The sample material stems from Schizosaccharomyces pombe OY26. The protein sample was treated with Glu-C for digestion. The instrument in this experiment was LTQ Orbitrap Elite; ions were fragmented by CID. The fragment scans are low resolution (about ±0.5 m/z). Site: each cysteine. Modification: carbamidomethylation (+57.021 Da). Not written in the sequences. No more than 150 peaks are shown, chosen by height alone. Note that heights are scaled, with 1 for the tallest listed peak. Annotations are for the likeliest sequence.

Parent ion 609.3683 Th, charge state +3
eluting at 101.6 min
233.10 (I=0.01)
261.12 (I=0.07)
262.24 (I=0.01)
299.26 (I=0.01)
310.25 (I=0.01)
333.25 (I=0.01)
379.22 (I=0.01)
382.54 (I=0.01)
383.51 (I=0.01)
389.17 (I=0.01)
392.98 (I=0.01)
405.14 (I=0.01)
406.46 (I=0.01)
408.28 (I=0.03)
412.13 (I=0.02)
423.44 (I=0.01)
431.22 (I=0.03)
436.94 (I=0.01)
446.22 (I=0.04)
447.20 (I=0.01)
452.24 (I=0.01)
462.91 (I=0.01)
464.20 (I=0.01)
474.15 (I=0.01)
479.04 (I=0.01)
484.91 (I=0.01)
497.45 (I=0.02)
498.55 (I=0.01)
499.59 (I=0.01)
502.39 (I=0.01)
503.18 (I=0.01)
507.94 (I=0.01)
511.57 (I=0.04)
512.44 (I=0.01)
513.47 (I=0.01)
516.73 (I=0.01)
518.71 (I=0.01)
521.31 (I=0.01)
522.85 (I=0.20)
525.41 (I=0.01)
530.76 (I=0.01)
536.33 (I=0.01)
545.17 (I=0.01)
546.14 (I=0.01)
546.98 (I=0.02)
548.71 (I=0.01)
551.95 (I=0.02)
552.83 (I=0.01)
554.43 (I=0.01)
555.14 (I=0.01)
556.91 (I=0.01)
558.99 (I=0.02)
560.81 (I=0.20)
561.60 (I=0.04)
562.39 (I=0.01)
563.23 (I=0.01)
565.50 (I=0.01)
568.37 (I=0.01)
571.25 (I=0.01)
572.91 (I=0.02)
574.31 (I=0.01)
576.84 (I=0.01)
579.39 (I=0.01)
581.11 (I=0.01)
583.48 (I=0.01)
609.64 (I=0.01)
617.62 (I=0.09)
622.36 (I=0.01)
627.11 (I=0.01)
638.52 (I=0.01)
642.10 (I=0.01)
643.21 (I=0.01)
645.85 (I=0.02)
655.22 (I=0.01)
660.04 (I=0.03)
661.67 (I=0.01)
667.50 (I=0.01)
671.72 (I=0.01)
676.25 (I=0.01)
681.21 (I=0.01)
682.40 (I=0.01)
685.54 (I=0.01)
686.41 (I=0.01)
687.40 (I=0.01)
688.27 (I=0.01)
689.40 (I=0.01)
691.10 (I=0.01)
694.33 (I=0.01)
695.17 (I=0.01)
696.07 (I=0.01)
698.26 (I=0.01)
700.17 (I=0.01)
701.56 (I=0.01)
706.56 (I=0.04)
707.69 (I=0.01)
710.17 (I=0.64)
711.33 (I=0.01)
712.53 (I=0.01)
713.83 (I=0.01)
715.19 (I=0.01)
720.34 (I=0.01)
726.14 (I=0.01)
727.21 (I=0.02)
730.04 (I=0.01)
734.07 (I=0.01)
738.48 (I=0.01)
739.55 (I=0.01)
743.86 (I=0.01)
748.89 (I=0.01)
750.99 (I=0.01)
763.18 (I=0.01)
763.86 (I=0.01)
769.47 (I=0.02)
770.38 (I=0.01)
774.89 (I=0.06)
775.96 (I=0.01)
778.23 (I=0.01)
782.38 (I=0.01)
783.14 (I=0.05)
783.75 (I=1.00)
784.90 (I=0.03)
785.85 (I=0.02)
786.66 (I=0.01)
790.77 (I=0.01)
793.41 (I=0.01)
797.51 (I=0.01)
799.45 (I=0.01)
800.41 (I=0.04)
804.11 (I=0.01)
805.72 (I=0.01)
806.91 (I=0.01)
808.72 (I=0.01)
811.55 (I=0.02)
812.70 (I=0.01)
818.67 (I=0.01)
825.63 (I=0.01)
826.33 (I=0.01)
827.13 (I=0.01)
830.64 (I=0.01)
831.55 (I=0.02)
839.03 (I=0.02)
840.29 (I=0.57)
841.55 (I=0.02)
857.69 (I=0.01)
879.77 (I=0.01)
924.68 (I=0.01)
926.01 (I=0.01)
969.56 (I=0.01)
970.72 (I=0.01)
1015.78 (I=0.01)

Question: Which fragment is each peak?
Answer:
| m/z | ion |
|---|---|
| 261.12 | y2 |
| 408.28 | y3 |
| 412.13 | b11^3 |
| 431.22 | b12^3 |
| 511.57 | b9^2 |
| 522.85 | b14^3 |
| 560.81 | b10^2 or b15^3 |
| 617.62 | b11^2 |
| 706.56 | y6 |
| 707.69 | y6 isotope |
| 710.17 | b13^2 |
| 783.75 | b14^2 |
| 800.41 | y14^2 |
| 840.29 | b15^2 |

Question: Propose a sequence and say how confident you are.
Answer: VKRIQSVPLVIGQFLE - 99%

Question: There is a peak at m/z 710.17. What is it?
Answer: m/z 710.17 is identified as b13^2, representing the first 13 residues (VKRIQSVPLVIGQ), charge 2+.

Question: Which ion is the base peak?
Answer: The peak at m/z 783.75 is the ion b14^2, which here means the first 14 residues (VKRIQSVPLVIGQF), charge 2+.